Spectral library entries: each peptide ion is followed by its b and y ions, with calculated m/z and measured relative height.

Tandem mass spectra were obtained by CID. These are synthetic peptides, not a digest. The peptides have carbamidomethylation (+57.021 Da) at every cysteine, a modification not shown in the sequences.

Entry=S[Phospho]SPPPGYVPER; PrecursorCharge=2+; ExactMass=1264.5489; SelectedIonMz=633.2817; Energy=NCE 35
#m/z,RelativeIntensity [%],label
506.267,100,y9²⁺
401.214,24,y3
914.473,19,y8
500.283,14,y4
457.740,9,y8²⁺
865.349,7,b8
766.281,4,b7
817.420,4,y7
663.346,3,y5
409.214,2,y7²⁺
603.217,1,b6

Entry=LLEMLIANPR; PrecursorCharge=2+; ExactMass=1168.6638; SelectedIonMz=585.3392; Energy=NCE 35
#m/z,RelativeIntensity [%],label
386.215,100,y3
570.336,96,y5
457.252,83,y4
784.464,71,b7
713.427,51,b6
272.172,42,y2
898.507,35,b8
600.343,33,b5
943.503,31,y8
472.255,30,y8²⁺
683.420,30,y6
487.258,24,b4
528.797,21,y9²⁺
814.460,21,y7
356.218,20,b3
227.175,14,b2
285.672,3,y5²⁺
175.119,2,y1
342.214,2,y6²⁺
407.734,2,y7²⁺
1056.587,2,y9
995.559,1,b9

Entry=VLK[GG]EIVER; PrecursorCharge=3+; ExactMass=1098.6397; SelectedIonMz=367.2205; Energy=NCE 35
#m/z,RelativeIntensity [%],label
403.230,100,y3
444.251,92,y6²⁺
349.216,46,b5²⁺
304.162,45,y2
213.160,25,b2
500.793,21,y7²⁺
292.674,17,b4²⁺
202.119,16,y3²⁺
258.661,16,y4²⁺
398.750,16,b6²⁺
516.314,16,y4
584.340,16,b4
697.424,11,b5
228.152,6,b3²⁺
175.119,5,y1
455.298,4,b3
645.357,4,y5
323.182,3,y5²⁺
463.271,1,b7²⁺

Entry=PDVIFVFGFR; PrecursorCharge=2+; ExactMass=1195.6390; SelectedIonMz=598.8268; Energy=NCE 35
#m/z,RelativeIntensity [%],label
772.414,100,y6
885.498,42,y7
526.277,40,y4
312.155,37,b3
625.346,34,y5
379.209,21,y3
984.567,21,y8
425.239,20,b4
671.376,17,b6
213.087,15,b2
572.308,14,b5
818.445,10,b7
1099.594,5,y9
313.176,4,y5²⁺
322.187,3,y2
875.466,3,b8
1022.535,3,b9

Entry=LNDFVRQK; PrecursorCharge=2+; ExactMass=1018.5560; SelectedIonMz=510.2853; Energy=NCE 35
#m/z,RelativeIntensity [%],label
792.436,100,y6
453.743,96,y7²⁺
677.409,88,y5
343.161,54,b3
431.272,51,y3
396.722,44,y6²⁺
530.341,38,y4
745.399,28,b6
228.134,25,b2
873.458,25,b7
339.208,23,y5²⁺
437.233,17,b7²⁺
490.230,11,b4
906.479,10,y7
589.298,6,b5
147.113,4,y1
275.171,3,y2

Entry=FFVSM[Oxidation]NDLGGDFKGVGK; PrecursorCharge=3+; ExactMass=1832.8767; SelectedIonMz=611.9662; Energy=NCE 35
#m/z,RelativeIntensity [%],label
770.377,100,y15²⁺
720.843,48,y14²⁺
295.144,14,b2
843.911,8,y16²⁺
677.327,6,y13²⁺
489.274,3,y10²⁺
603.809,3,y12²⁺
394.213,2,b3
864.457,2,y9
432.732,1,y9²⁺
857.350,1,b7